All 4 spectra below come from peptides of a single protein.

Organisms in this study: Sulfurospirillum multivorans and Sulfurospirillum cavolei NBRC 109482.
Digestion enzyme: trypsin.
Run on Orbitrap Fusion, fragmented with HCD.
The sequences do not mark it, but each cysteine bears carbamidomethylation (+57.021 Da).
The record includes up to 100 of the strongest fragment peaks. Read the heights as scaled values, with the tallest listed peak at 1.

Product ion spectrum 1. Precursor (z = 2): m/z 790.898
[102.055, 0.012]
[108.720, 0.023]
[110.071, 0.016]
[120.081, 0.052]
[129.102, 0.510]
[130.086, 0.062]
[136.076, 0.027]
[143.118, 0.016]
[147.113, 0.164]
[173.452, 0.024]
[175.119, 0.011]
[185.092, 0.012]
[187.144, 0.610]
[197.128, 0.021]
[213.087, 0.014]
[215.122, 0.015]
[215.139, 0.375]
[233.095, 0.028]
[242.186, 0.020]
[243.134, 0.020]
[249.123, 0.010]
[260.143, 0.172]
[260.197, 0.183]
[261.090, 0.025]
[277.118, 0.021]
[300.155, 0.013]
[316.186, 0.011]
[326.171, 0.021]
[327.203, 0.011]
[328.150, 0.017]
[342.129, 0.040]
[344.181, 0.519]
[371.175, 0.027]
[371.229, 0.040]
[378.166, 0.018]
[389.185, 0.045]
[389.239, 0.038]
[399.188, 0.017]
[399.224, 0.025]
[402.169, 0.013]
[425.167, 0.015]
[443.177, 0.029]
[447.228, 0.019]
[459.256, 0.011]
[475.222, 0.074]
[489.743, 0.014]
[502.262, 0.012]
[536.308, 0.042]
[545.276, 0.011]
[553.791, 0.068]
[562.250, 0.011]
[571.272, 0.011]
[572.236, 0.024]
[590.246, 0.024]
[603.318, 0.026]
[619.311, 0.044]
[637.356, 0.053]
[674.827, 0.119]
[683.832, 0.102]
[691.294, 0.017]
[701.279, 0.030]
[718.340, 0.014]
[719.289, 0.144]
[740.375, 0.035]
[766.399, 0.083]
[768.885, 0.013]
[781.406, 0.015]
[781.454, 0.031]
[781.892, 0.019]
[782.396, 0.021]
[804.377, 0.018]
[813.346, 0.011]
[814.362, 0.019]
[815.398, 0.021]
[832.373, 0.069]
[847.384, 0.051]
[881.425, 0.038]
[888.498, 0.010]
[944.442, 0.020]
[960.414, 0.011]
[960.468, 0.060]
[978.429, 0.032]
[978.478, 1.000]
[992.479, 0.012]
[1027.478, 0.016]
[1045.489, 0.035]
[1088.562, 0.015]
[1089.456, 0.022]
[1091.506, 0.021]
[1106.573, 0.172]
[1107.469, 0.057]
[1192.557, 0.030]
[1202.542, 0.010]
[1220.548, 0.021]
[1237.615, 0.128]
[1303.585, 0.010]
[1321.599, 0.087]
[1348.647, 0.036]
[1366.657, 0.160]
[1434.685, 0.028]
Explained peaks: 147.113 y1, 260.197 y2, 389.239 y3, 536.308 y4, 637.356 y5, 766.399 y6, 881.425 y7, 978.478 y8, 489.743 y8++, 1106.573 y9, 553.791 y9++, 1237.615 y10, 619.311 y10++, 1366.657 y11, 683.832 y11++, 740.375 y12++, 215.139 b2, 344.181 b3, 475.222 b4, 603.318 b5, 815.398 b7, 944.442 b8, 1045.489 b9, 1192.557 b10, 1321.599 b11, 1434.685 b12, 129.102 y1-H2O, 130.086 y1-NH3, 242.186 y2-H2O, 371.229 y3-H2O, 960.468 y8-H2O, 1088.562 y9-H2O, 545.276 y9-NH3++, 1348.647 y11-H2O, 674.827 y11-H2O++, 197.128 b2-H2O, 326.171 b3-H2O, 1027.478 b9-H2O, 1303.585 b11-H2O, 187.144 a2, 316.186 a3, 447.228 a4, 781.892 precursor-H2O++, 185.092 int(PD-CO), 213.087 int(PD), 233.095 int(EM-CO), 243.134 int(IE), 249.123 int(TF), 260.143 int(MK), 261.090 int(EM), 277.118 int(FE), 342.129 int(PDE), 371.175 int(EMK-H2O), 378.166 int(ETF), 389.185 int(EMK), 443.177 int(PDET), 590.246 int(PDETF), 719.289 int(PDETFE), 102.055 E immonium, 120.081 F immonium, 782.396 precursor-H2O++ 13C
Best candidate: TIEMKPDETFEIK
Confidence in the match: confident, 99%

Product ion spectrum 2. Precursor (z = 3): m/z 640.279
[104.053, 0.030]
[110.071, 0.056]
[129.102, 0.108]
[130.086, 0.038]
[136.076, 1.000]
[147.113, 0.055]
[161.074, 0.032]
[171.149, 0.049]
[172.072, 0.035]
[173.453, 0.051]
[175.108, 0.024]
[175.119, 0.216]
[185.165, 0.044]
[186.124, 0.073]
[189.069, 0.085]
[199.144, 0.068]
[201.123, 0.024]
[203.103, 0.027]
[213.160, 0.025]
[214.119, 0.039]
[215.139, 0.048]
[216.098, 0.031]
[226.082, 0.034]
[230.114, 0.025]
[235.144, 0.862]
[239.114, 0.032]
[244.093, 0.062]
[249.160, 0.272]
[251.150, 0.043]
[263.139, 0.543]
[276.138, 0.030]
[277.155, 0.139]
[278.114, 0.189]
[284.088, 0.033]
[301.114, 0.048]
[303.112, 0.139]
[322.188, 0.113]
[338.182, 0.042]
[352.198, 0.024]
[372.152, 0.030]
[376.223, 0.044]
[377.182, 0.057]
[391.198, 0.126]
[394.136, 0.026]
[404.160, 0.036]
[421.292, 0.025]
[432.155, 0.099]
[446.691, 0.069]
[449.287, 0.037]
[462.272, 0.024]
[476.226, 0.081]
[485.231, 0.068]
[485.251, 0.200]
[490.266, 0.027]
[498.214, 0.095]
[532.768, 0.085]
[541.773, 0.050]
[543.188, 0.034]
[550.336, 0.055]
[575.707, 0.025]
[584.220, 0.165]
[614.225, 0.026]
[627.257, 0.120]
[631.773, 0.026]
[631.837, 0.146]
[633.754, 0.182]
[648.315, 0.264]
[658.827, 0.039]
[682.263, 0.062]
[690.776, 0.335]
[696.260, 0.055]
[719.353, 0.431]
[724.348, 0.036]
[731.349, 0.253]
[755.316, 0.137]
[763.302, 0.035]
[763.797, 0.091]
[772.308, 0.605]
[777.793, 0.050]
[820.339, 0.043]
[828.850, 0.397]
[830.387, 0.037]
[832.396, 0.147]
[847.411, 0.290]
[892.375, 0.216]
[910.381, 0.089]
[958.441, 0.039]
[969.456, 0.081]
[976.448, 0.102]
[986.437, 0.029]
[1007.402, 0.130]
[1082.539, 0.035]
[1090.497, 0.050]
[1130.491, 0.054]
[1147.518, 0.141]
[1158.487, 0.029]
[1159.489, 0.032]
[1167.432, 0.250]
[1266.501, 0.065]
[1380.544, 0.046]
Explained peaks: 175.119 y1, 338.182 y2, 498.214 y3, 627.257 y4, 755.316 y5, 892.375 y6, 446.691 y6++, 1007.402 y7, 1167.432 y8, 584.220 y8++, 1266.501 y9, 633.754 y9++, 1380.544 y10, 690.776 y10++, 772.308 y11++, 828.850 y12++, 910.381 y13++, 263.139 b2, 376.223 b3, 575.707 y8-NH3++, 682.263 y10-NH3++, 763.302 y11-H2O++, 763.797 y11-NH3++, 820.339 y12-NH3++, 235.144 a2, 186.124 int(NV-CO), 214.119 int(NV), 249.160 int(YI-CO), 277.155 int(YI), 278.114 int(YN), 377.182 int(YNV), 391.198 int(IYN), 490.266 int(IYNV), 110.071 H immonium, 136.076 Y immonium
Best candidate: VYIYNVCDHQECYR
Confidence in the match: confident, 99%

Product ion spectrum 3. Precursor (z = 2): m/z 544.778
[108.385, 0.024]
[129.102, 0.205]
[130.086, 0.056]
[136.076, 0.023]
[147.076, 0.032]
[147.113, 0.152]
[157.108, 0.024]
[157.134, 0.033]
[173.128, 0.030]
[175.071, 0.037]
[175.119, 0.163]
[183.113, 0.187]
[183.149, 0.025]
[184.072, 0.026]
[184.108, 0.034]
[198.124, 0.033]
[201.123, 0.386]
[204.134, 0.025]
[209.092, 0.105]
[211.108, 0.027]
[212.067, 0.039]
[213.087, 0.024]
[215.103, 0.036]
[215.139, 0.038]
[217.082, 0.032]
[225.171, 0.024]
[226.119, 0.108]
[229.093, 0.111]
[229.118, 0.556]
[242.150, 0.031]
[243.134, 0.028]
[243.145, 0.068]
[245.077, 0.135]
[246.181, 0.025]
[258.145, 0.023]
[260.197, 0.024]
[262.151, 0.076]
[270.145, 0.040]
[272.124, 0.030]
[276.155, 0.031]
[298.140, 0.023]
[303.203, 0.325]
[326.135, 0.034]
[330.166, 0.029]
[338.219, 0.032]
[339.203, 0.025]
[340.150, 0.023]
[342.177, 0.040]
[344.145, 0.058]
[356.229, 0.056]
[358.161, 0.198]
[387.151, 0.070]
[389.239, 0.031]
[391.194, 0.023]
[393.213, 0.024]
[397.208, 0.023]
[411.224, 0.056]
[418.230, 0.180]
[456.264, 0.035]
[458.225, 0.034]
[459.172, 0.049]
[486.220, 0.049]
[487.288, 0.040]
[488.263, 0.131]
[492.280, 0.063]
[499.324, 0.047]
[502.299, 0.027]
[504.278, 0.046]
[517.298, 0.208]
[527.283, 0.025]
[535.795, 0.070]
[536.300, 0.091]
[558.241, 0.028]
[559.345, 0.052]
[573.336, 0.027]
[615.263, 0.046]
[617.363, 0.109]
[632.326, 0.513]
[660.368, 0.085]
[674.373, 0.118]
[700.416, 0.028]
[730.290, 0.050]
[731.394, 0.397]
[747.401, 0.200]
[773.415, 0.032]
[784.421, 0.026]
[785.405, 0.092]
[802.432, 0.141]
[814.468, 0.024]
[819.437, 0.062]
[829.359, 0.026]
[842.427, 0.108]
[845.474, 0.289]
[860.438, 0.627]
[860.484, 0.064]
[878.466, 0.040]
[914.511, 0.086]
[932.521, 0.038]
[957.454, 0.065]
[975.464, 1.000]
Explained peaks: 147.113 y1, 246.181 y2, 303.203 y3, 418.230 y4, 517.298 y5, 632.326 y6, 731.394 y7, 860.438 y8, 975.464 y9, 229.118 b2, 358.161 b3, 129.102 y1-H2O, 130.086 y1-NH3, 842.427 y8-H2O, 957.454 y9-H2O, 211.108 b2-H2O, 340.150 b3-H2O, 201.123 a2, 330.166 a3, 215.103 int(VD), 217.082 int(DE-CO), 245.077 int(DE), 272.124 int(VDG), 326.135 int(DEV-H2O), 344.145 int(DEV), 387.151 int(DVDG), 459.172 int(DEVD)
Best candidate: IDEVDVDGVK
Confidence in the match: confident, 99%
Further peaks fit a co-eluting peptide: RLPYAVVDR, charge 2, m/z 544.81; its peaks: 175.119 y1, 700.416 b6, 819.437 y7, 914.511 b8, 932.521 y8

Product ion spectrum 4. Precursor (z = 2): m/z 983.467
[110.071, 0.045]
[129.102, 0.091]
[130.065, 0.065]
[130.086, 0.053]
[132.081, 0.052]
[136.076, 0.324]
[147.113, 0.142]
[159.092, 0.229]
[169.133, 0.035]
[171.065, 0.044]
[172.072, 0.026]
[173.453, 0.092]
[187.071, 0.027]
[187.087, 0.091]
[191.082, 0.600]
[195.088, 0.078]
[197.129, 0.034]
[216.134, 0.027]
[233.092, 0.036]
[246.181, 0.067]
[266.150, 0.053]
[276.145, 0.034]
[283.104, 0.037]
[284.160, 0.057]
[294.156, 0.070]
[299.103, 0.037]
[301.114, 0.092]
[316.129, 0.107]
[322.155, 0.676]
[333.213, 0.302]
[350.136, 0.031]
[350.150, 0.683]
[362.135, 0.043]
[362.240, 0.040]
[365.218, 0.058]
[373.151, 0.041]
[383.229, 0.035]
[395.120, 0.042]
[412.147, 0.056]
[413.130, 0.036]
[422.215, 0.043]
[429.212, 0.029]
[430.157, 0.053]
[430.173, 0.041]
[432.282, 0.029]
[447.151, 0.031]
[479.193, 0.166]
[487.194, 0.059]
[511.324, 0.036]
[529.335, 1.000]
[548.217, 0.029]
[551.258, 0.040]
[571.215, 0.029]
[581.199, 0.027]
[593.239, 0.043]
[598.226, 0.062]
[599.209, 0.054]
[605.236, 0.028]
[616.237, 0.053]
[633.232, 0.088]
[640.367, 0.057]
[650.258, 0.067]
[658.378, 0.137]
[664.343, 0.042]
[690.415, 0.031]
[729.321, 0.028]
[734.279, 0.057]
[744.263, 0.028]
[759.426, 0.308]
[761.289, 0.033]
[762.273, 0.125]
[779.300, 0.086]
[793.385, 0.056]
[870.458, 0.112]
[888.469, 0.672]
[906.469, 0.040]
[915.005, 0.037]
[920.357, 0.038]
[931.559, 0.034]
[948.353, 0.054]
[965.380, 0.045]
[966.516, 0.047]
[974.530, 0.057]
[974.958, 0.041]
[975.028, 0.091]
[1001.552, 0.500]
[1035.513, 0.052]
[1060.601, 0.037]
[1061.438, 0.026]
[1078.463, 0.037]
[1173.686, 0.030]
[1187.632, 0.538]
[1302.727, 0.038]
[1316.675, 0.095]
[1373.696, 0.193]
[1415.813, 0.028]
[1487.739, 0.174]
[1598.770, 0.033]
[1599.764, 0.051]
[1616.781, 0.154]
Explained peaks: 147.113 y1, 246.181 y2, 333.213 y3, 432.282 y4, 529.335 y5, 658.378 y6, 759.426 y7, 888.469 y8, 1001.552 y9, 1187.632 y10, 1316.675 y11, 1373.696 y12, 1487.739 y13, 1616.781 y14, 350.150 b2, 479.193 b3, 593.239 b4, 650.258 b5, 779.300 b6, 965.380 b7, 1078.463 b8, 129.102 y1-H2O, 130.086 y1-NH3, 511.324 y5-H2O, 640.367 y6-H2O, 870.458 y8-H2O, 1598.770 y14-H2O, 1599.764 y14-NH3, 633.232 b5-NH3, 761.289 b6-H2O, 762.273 b6-NH3, 948.353 b7-NH3, 1061.438 b8-NH3, 322.155 a2, 974.958 precursor-NH3++, 169.133 int(PV-CO), 172.072 int(NG), 187.071 int(GE), 197.129 int(PV), 266.150 int(PVS-H2O), 283.104 int(ENG-H2O), 284.160 int(PVS), 301.114 int(ENG), 316.129 int(WE), 373.151 int(GEW), 383.229 int(PVSV), 429.212 int(EWI), 430.157 int(ENGE), 430.173 int(WEN), 487.194 int(WENG), 136.076 Y immonium, 159.092 W immonium
Best candidate: YWENGEWIETEPVSVK
Confidence in the match: confident, 99%
Further peaks fit a co-eluting peptide: HGVQELEIELQSQLSKK, charge 2, m/z 983.54; its peaks: 195.088 b2, 294.156 b3, 362.240 y3, 422.215 b4, 551.258 b5, 664.343 b6, 690.415 y6, 793.385 b7, 906.469 b8, 931.559 y8, 1035.513 b9, 1060.601 y9, 1173.686 y10, 1302.727 y11, 1415.813 y12

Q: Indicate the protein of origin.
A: Saccharopine dehydrogenase, putative (SMUL_2982, A0AA86AR64, Sulfurospirillum multivorans).

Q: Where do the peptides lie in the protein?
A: YWENGEWIETEPVSVK (198-213), IDEVDVDGVK (272-281), VYIYNVCDHQECYR (323-336), TIEMKPDETFEIK (392-404).

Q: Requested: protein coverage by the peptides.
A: Coverage by residue: 53 of 404 (13%).